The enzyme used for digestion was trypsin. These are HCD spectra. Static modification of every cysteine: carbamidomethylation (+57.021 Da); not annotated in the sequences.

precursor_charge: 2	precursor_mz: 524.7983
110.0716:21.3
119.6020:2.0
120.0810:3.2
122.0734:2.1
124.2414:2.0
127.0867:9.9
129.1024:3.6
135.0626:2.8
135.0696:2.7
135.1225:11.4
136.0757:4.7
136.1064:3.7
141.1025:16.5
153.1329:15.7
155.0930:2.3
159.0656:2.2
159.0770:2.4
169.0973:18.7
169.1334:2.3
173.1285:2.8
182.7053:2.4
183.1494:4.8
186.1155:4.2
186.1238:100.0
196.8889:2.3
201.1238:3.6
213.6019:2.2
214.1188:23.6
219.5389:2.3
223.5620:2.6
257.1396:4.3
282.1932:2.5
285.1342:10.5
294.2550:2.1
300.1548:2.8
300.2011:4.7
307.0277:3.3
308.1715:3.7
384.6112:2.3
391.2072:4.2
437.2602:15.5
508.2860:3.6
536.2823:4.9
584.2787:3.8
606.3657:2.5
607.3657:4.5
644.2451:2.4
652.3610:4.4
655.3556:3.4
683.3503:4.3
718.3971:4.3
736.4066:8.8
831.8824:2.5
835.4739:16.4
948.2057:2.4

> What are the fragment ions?
153.1329 y1, 300.2011 y2, 437.2602 y3, 607.3657 y5, 736.4066 y6, 835.4739 y7, 214.1188 b2, 135.1225 y1-H2O, 136.1064 y1-NH3, 282.1932 y2-H2O, 718.3971 y6-H2O, 186.1238 a2, 257.1396 int(HF-CO), 285.1342 int(HF), 300.1548 int(EGI), 308.1715 int(GIH), 110.0716 imm H, 120.0810 imm F

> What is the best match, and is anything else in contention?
{"NVVEGIHFK[+6.0201]": "99%"}